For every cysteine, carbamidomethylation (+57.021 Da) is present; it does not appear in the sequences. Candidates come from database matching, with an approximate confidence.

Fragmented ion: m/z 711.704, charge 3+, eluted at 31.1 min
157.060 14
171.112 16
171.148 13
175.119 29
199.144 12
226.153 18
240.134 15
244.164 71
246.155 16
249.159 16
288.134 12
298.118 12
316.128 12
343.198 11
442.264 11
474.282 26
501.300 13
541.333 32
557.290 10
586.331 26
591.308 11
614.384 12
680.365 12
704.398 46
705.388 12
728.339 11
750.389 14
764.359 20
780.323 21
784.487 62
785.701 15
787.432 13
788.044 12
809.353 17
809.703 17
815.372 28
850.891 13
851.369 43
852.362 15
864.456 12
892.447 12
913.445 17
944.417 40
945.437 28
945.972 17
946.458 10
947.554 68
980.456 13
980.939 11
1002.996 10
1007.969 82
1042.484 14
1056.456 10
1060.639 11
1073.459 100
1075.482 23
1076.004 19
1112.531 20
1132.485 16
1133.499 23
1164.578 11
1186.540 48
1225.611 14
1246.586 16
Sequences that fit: {"KDVVDEEEEIYGLEKIPK": "secure, 99%"}
Elemental formula: C95H153N21O34
Calculated monoisotopic mass: 2132.0889 Da
Intensity explained: 39%
Bond coverage: 11 of 17
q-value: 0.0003
Precursor neutral mass: 2132.090 Da
Order not fixed by the main ion series: D2-V3, G12-L13, E14-I16, P17-K18
Peak identities:
157.060 14 none
171.112 16 none
171.148 13 none
175.119 29 none
199.144 12 none
226.153 18 y2-18
240.134 15 none
244.164 71 y2
246.155 16 none
249.159 16 none
288.134 12 none
298.118 12 none
316.128 12 none
343.198 11 b3
442.264 11 b4
474.282 26 y8(2+)
501.300 13 none
541.333 32 none
557.290 10 b5
586.331 26 y10-18(2+)
591.308 11 none
614.384 12 y5
680.365 12 none
704.398 46 none
705.388 12 none
728.339 11 none
750.389 14 none
764.359 20 none
780.323 21 none
784.487 62 y7
785.701 15 none
787.432 13 none
788.044 12 none
809.353 17 none
809.703 17 none
815.372 28 b7
850.891 13 none
851.369 43 none
852.362 15 none
864.456 12 none
892.447 12 none
913.445 17 none
944.417 40 b8
945.437 28 none
945.972 17 none
946.458 10 none
947.554 68 y8
980.456 13 none
980.939 11 none
1002.996 10 y17(2+)
1007.969 82 none
1042.484 14 none
1056.456 10 none
1060.639 11 y9
1073.459 100 b9
1075.482 23 none
1076.004 19 none
1112.531 20 none
1132.485 16 none
1133.499 23 none
1164.578 11 none
1186.540 48 b10
1225.611 14 none
1246.586 16 none

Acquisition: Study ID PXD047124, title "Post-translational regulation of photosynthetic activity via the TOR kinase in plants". Organism(s): Nicotiana benthamiana. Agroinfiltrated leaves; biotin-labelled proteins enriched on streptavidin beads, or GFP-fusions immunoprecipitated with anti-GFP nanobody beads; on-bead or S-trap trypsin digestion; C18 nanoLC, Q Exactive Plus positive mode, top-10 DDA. Digestion enzyme: trypsin. Fragmentation method: HCD.